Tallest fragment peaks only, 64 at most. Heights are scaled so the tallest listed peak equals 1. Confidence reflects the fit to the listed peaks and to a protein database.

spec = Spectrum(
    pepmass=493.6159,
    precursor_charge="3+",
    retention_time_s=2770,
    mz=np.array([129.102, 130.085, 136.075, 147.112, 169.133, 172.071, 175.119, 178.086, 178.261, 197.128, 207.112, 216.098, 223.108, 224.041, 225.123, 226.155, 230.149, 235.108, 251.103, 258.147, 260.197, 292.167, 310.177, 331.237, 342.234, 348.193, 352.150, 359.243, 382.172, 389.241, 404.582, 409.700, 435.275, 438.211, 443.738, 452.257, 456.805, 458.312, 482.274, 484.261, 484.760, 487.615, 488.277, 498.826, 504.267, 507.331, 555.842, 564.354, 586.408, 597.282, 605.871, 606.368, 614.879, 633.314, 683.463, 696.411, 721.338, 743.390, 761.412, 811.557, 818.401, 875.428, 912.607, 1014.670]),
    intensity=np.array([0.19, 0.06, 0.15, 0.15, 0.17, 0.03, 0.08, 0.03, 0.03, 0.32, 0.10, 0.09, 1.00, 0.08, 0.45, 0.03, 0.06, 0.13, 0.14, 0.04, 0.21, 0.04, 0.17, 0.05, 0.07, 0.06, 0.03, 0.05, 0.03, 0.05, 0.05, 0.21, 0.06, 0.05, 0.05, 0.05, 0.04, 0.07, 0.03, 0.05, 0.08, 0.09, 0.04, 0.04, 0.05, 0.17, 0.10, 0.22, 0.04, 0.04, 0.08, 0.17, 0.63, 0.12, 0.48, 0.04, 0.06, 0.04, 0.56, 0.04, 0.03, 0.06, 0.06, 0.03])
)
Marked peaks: 136.075 is immonium Y; 175.119 is y1; 216.098 is TN internal; 223.108 is a2; 226.155 is KP internal; 251.103 is b2; 342.234 is y6++; 352.150 is b3; 359.243 is y3; 456.805 is y8++; 458.312 is y4; 487.615 is p-H2O+++; 507.331 is y9++; 555.842 is y10-NH3++; 564.354 is y10++; 586.408 is y5; 605.871 is y11-H2O++; 606.368 is y11-NH3++; 614.879 is y11++; 683.463 is y6; 696.411 is y12++; 811.557 is y7; 875.428 is b8-H2O; 912.607 is y8
Peptide call: SYTNTTKPKVIAR
Estimated probability: 99%
Not ruled out: none found
Elemental formula: C65H111N19O20
Error: +0.4 ppm
Matched intensity: 49%
Backbone bonds with an ion: 11 of 12
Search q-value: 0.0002
Measured neutral mass: 1477.826 Da

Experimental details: Recorded for this sample: organism: Saccharomyces cerevisiae. Proteins were proteolysed with trypsin. The fragmentation method was HCD.